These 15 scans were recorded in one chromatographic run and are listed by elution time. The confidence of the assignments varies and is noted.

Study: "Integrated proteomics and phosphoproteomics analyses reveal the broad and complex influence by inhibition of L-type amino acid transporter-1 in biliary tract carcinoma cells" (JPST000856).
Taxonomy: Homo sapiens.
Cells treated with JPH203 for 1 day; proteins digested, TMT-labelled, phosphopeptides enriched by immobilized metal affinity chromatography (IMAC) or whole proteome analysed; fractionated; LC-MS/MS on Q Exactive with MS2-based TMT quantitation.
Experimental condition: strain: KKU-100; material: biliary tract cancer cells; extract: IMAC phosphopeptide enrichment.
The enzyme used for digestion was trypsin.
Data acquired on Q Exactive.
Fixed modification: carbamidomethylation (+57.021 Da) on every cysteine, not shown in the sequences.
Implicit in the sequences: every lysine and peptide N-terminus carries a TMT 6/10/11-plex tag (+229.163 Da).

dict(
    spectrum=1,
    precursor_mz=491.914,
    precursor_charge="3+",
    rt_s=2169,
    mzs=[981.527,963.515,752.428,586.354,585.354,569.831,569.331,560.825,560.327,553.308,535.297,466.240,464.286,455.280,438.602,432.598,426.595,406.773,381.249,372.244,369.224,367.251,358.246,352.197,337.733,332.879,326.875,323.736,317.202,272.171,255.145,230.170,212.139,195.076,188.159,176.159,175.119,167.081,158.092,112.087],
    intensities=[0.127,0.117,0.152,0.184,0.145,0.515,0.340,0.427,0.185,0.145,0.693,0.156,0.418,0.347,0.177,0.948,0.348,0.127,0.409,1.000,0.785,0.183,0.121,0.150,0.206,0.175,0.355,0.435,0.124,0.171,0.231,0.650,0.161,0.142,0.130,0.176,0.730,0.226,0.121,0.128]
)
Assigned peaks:
112.087  R-NH3 immonium
158.092  y1-NH3
175.119  y1
230.170  tag ion
255.145  y2-NH3
272.171  y2
317.202  b1
337.733  b2(2+)
352.197  y3-NH3
369.224  y3
372.244  b3-H3PO4(2+)
535.297  y5-H3PO4
Candidates, best first:
#1 SKS(ph)PS(ph)PPR - 99%
Protein match: Apoptotic chromatin condensation inducer in the nucleus (ACIN1, Q9UKV3)

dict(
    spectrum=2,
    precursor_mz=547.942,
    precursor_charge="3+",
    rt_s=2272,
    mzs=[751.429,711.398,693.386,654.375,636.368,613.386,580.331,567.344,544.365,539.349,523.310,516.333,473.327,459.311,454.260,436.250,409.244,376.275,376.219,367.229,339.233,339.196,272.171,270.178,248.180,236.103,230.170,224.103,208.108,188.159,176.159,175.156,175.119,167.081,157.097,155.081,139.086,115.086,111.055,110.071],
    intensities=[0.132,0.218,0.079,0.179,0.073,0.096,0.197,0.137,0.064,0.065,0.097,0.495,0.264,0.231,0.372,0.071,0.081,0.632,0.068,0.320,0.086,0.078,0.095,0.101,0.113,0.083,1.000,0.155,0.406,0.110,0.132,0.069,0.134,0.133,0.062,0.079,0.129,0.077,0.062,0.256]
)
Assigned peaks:
110.071  H immonium
230.170  tag ion
339.196  y4(2+)
339.233  a1
367.229  b1
376.275  y1
436.250  b2-H2O
454.260  b2
459.311  y2-CH4SO
516.333  y3-CH4SO
523.310  y2
539.349  a3
567.344  b3
580.331  y3
613.386  y4-CH4SO
636.368  b4-H2O
654.375  b4
693.386  b5-H2O
711.398  b5
Candidates, best first:
#1 HSLSGSS(ph)PGM(ox)K - 80%
#2 HSLSGS(ph)SPGM(ox)K - 20%
Protein match: Serine/arginine repetitive matrix protein 2 (SRRM2, Q9UQ35)

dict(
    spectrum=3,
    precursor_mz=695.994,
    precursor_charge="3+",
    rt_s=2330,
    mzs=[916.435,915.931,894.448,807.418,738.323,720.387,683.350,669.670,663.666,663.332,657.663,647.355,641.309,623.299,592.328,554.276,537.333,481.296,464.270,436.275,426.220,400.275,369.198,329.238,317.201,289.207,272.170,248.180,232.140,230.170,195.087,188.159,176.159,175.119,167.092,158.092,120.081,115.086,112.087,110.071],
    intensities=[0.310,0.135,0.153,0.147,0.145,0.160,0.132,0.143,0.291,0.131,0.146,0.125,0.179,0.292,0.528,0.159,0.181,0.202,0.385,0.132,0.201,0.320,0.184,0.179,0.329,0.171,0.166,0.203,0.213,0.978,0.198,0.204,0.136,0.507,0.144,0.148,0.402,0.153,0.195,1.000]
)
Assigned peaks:
110.071  H immonium
112.087  R-NH3 immonium
120.081  F immonium
158.092  y1-NH3
167.092  internal-GH-CO
175.119  y1
195.087  internal-GH
230.170  tag ion
232.140  y2
289.207  a1
317.201  b1
369.198  y3
426.220  y4
436.275  a2
464.270  b2
554.276  y5
592.328  b3
623.299  y6-H3PO4
663.332  p-H3PO4(3+)
663.666  p-H3PO4(3+) iso1
683.350  b10(2+)
720.387  b4
738.323  y7-H3PO4
807.418  b5
894.448  b6
Candidates, best first:
#1 SFQQSSLSRDS(ph)QGHGR - 85%
#2 SFQQSSLS(ph)RDSQGHGR - 10%
Protein match: Matrin-3 (MATR3, P43243)

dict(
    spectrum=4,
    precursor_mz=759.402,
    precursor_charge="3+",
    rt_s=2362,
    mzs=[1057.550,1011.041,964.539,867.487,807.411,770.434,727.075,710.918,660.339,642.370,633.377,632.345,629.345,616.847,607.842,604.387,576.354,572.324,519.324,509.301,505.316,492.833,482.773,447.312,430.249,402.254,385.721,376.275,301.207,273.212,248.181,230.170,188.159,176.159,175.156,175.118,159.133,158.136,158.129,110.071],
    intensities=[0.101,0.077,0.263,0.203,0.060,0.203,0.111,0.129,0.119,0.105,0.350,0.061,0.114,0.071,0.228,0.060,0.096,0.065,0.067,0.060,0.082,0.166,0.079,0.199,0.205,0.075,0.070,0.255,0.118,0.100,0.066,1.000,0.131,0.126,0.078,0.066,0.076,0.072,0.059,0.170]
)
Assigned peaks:
110.071  H immonium
230.170  tag ion
273.212  a1
301.207  b1
376.275  y1
385.721  y5(2+)
402.254  a2
430.249  b2
447.312  y2
482.773  y7(2+)
509.301  b5(2+)
576.354  y3
607.842  b7-H3PO4(2+)
632.345  a4
633.377  y4
660.339  b4
770.434  y5
867.487  y6
964.539  y7
Candidates, best first:
#1 AETEKQS(ph)PPHGEAK - 99%
Protein match: Brefeldin A-inhibited guanine nucleotide-exchange protein 1 (ARFGEF1, Q9Y6D6)

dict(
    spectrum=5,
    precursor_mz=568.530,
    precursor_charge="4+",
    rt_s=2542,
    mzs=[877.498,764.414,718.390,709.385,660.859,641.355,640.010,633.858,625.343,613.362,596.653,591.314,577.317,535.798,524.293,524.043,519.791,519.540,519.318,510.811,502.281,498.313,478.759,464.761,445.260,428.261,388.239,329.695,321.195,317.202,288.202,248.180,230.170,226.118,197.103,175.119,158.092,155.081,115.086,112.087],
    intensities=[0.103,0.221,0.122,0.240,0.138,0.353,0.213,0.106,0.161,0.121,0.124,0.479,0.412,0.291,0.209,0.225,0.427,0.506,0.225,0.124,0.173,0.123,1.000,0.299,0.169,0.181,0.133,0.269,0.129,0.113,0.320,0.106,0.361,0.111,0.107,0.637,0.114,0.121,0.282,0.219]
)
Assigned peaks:
112.087  R-NH3 immonium
155.081  internal-PG
158.092  y1-NH3
175.119  y1
226.118  internal-PQ
230.170  tag ion
288.202  y2
317.202  b1
321.195  y6-H3PO4(2+)
329.695  b5(2+)
388.239  b2
428.261  y4-H3PO4
445.260  b3
478.759  b9(2+)
502.281  b4
591.314  b11(2+)
641.355  b5-NH3
Candidates, best first:
#1 SAGGRPGSGPQLGT(ph)GRGT(ph)LR - 90%
#2 SAGGRPGS(ph)GPQLGTGRGT(ph)LR - 5%
Protein match: PDZ domain-containing protein GIPC1 (GIPC1, O14908)

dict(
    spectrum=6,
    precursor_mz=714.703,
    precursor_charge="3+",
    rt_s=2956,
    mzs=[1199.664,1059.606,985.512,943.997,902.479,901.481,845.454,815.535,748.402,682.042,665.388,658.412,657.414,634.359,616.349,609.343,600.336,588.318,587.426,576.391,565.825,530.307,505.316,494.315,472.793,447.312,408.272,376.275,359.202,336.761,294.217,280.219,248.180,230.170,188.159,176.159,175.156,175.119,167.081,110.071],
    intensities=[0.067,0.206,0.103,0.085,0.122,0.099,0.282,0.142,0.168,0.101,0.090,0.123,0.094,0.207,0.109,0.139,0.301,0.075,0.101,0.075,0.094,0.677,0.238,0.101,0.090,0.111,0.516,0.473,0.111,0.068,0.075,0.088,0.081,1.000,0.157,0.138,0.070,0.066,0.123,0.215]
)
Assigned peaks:
230.170  tag ion
294.217  b1(2+)
376.275  y1
408.272  b3(2+)
472.793  b4(2+)
505.316  y2
530.307  b5(2+)
565.825  b6(2+)
587.426  b1
600.336  b7-H3PO4(2+)
616.349  y3-H2O
634.359  y3
682.042  p-H3PO4(3+)
748.402  y4
815.535  b3
845.454  y5
985.512  y7-H3PO4
1059.606  b5
1199.664  b7-H3PO4
Candidates, best first:
#1 KLDEDAS(ph)PNEEK - 99%
Protein match: Kinesin light chain 2 (KLC2, Q9H0B6)

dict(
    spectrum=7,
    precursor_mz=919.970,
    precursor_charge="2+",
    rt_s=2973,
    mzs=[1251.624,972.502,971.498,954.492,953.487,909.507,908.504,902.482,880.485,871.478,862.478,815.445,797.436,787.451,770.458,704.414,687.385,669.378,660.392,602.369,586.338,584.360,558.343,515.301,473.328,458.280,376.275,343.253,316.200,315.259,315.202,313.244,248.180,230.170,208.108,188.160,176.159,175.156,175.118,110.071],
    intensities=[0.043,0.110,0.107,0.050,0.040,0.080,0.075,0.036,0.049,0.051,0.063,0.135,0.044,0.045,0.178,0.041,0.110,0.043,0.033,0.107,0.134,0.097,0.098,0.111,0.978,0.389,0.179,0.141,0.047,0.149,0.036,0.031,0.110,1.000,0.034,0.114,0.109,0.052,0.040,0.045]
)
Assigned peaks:
230.170  tag ion
315.259  a1
343.253  b1
376.275  y1
458.280  b2
473.328  y2
515.301  b3
558.343  a4
584.360  y3-H2O
586.338  b4
602.369  y3
669.378  b5-H2O
687.385  b5
770.458  y5
787.451  a6
797.436  b6-H2O
815.445  b6
902.482  b7
971.498  b8-H3PO4
972.502  b8-H3PO4 iso1
Candidates, best first:
#1 IDGATQSS(ph)PAEPK - 98%
Protein match: Leucine-rich repeat flightless-interacting protein 1 (LRRFIP1, Q32MZ4)

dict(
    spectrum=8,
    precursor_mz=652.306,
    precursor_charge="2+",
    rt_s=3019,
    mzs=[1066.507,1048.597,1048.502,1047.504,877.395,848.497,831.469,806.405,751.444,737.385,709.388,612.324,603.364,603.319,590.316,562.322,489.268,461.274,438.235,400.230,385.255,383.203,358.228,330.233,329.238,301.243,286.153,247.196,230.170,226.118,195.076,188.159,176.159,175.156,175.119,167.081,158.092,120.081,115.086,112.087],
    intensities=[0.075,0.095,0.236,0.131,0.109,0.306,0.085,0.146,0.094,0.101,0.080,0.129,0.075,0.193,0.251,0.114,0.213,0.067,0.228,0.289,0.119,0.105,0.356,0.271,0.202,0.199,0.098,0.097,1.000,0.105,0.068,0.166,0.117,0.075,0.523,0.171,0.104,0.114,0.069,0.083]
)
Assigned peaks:
112.087  R-NH3 immonium
120.081  F immonium
158.092  y1-NH3
175.119  y1
226.118  internal-PQ
230.170  tag ion
286.153  y2-NH3
301.243  a1
329.238  b1
383.203  y3-NH3
400.230  y3
461.274  a2
489.268  b2
562.322  a3
590.316  b3
603.319  p-H3PO4(2+)
709.388  a4
737.385  b4
806.405  b5-H3PO4
877.395  y7-H3PO4
Candidates, best first:
#1 VCTFS(ph)PQR - 99%
Protein match: GAS2-like protein 1 (GAS2L1, Q99501)

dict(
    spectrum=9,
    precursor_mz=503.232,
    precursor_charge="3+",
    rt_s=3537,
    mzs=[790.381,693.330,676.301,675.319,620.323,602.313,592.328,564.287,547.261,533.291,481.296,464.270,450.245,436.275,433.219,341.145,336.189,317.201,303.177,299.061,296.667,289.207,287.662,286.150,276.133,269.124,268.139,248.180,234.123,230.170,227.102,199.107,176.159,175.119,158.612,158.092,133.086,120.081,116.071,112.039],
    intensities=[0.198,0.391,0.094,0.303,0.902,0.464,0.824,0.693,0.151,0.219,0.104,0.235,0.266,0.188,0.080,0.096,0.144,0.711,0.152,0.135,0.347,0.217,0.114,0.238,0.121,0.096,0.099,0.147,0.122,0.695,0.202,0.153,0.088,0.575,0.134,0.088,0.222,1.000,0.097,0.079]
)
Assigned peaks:
120.081  F immonium
158.092  y1-NH3
175.119  y1
199.107  internal-PE-CO
227.102  internal-PE
230.170  tag ion
276.133  internal-FQ
286.150  y2-NH3
289.207  a1
303.177  y2
317.201  b1
341.145  internal-PEN
433.219  y3-NH3
436.275  a2
450.245  y3
464.270  b2
533.291  b3-H3PO4
547.261  y4-NH3
564.287  y4
620.323  b4-H3PO4
675.319  y5-H2O
676.301  y5-NH3
693.330  y5
790.381  y6
Candidates, best first:
#1 SFS(ph)SPENFQR - 55%
#2 SFSS(ph)PENFQR - 45%
Protein match: RNA-binding protein 7 (RBM7, Q9Y580)

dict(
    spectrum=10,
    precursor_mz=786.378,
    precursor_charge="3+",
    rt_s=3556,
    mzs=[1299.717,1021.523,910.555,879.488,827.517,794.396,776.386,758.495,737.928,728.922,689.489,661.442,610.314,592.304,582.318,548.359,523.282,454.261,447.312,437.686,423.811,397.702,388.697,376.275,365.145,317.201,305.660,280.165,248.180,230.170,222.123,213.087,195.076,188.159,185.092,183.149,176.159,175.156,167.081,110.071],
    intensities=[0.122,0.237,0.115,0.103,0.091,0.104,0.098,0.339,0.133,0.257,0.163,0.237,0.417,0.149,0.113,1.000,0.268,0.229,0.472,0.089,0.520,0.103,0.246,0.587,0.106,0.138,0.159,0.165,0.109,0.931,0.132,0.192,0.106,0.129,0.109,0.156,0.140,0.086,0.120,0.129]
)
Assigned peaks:
110.071  H immonium
167.081  internal-PS-H2O
185.092  internal-PS
213.087  internal-PD
230.170  tag ion
305.660  b4-H3PO4(2+)
317.201  b1
376.275  y1
397.702  b6-H3PO4(2+)
437.686  b6-H2O(2+)
447.312  y2
454.261  b2
523.282  b3-H2O
548.359  y3
610.314  b4-H3PO4
661.442  y4
758.495  y5
794.396  b6-H3PO4
827.517  y6-H3PO4
1021.523  b8-H3PO4
Candidates, best first:
#1 SHSS(ph)PSLNPDTS(ph)PITAK - 45%
#2 SHS(ph)SPSLNPDTS(ph)PITAK - 45%
Protein match: PH and SEC7 domain-containing protein 3 (PSD3, Q9NYI0)

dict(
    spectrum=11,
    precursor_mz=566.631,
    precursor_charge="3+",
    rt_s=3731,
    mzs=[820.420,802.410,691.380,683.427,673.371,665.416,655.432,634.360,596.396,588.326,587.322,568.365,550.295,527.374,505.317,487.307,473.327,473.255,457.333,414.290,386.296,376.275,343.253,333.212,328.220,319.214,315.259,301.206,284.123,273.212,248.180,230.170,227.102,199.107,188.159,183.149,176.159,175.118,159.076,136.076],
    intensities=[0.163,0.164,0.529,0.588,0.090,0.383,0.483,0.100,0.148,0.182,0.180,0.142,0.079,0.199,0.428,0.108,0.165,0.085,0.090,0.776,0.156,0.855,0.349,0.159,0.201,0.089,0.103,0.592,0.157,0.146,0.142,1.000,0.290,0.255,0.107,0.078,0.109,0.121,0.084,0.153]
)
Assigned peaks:
199.107  internal-PE-CO
227.102  internal-PE
230.170  tag ion
273.212  a1
284.123  internal-PEG
301.206  b1
376.275  y1
386.296  a2
414.290  b2
487.307  y2-H2O
505.317  y2
527.374  b3
596.396  b4-H3PO4
634.360  y3
673.371  y4-H2O
683.427  b5-H3PO4
691.380  y4
802.410  y5-H2O
820.420  y5
Candidates, best first:
#1 ALLS(ph)SPEGEEK - 55%
#2 ALLSS(ph)PEGEEK - 40%
Protein match: E3 ubiquitin-protein ligase MYCBP2 (MYCBP2, O75592)

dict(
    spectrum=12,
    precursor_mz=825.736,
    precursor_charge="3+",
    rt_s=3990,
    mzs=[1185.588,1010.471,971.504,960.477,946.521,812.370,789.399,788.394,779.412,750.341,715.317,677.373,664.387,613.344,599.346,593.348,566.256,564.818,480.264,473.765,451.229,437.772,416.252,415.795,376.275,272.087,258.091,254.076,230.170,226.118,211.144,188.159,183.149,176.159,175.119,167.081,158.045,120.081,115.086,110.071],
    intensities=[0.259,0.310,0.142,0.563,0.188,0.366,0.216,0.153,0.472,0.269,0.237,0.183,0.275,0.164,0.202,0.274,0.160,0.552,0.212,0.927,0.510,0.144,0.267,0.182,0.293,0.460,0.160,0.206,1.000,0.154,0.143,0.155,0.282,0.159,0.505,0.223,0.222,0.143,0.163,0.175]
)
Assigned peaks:
120.081  F immonium
175.119  y1
226.118  y3(2+)
230.170  tag ion
416.252  b3(2+)
451.229  y3
473.765  b4(2+)
564.818  b6-H3PO4(2+)
566.256  y4
613.344  b7-H3PO4(2+)
677.373  b8-H3PO4(2+)
750.341  y6-CH4SO
946.521  b4
960.477  y8-CH4SO
1185.588  y10-CH4SO
Candidates, best first:
#1 EKDDLS(ph)PQPLM(ox)TDFER - 99%
Protein match: Intermembrane lipid transfer protein VPS13D (VPS13D, Q5THJ4)

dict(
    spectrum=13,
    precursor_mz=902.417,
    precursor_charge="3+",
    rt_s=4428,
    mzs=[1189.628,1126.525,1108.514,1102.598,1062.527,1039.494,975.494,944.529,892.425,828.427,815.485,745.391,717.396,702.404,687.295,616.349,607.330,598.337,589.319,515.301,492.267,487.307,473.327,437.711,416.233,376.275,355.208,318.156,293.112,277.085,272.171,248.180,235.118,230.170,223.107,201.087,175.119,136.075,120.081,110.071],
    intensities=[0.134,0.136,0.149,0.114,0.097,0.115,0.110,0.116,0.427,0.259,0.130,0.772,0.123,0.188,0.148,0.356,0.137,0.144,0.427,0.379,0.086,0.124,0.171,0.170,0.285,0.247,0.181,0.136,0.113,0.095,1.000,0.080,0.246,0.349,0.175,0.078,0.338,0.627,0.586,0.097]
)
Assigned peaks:
110.071  H immonium
120.081  F immonium
136.075  Y immonium
175.119  y1
201.087  internal-AE
230.170  tag ion
235.118  internal-PH
272.171  y2
277.085  internal-EM(ox)
293.112  internal-YE
355.208  y3-H3PO4
416.233  b2
487.307  a3
492.267  y4-H3PO4
515.301  b3
589.319  y5-H3PO4
598.337  b4-H2O
616.349  b4
687.295  y5
702.404  y6-H3PO4
717.396  a5
745.391  b5
815.485  y7-H3PO4
828.427  b6-CH4SO
892.425  b6
944.529  y8-H3PO4
975.494  b7-CH4SO
1039.494  b7
1062.527  b8-CH4SO
1102.598  y10-H3PO4
1108.514  b8-H2O
1126.525  b8
1189.628  y11-H3PO4
Candidates, best first:
#1 GEVTEM(ox)FSYESSAEILPHT(ph)PR - 99%

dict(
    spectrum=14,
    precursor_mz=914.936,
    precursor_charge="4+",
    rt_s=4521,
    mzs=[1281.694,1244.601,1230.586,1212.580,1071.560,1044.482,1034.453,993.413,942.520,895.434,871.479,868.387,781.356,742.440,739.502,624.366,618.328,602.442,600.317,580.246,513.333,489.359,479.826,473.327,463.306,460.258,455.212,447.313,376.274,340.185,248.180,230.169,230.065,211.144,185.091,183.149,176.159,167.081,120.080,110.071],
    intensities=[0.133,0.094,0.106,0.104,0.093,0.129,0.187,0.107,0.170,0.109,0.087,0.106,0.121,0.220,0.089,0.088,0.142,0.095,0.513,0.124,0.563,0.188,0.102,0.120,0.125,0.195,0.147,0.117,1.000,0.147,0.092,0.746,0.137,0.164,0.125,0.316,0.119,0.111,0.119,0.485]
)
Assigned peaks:
110.071  H immonium
167.081  internal-SP-H2O
183.149  internal-PI-CO
185.091  internal-SP
211.144  internal-PI
230.169  tag ion
340.185  internal-PIE
376.274  y1
455.212  internal-PIED
460.258  b2
513.333  y2
580.246  internal-PSHGSN
600.317  b4-H2O
618.328  b4
624.366  y3-NH3
742.440  y4
871.479  y5
942.520  y6
993.413  b7-H2O
1044.482  b8-H3PO4
1071.560  y7
1244.601  b10-H3PO4
1281.694  y9
Candidates, best first:
#1 TEASPES(ph)MLSPSHGSNPIEDPLEAETQHK - 40%
#2 TEAS(ph)PESMLSPSHGSNPIEDPLEAETQHK - 30%
#3 TEASPESMLS(ph)PSHGSNPIEDPLEAETQHK - 15%
Protein match: Bromodomain-containing protein 8 (BRD8, Q9H0E9)

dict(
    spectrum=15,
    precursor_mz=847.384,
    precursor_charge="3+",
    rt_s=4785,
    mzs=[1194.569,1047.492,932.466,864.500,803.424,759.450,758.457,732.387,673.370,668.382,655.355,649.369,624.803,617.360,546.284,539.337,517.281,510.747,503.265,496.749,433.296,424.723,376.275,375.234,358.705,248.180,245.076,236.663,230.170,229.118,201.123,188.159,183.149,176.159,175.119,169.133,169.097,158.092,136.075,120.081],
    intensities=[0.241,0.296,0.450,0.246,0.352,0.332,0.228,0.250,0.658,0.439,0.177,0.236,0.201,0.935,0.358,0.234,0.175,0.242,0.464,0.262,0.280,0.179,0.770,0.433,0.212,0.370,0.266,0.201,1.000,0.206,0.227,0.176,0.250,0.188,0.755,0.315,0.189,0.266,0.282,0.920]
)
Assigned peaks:
120.081  F immonium
158.092  y1-NH3
175.119  y1
230.170  tag ion
358.705  b4-H3PO4(2+)
375.234  y3
510.747  b7-H3PO4(2+)
617.360  y5
624.803  b9-H3PO4(2+)
732.387  y6
803.424  y7
932.466  y8
1047.492  y9
1194.569  y10
Candidates, best first:
#1 RNFS(ph)CGSVEFDEADLESLR - 90%
#2 RNFSCGS(ph)VEFDEADLESLR - 5%
Protein match: Pleckstrin homology-like domain family B member 2 (PHLDB2, Q86SQ0)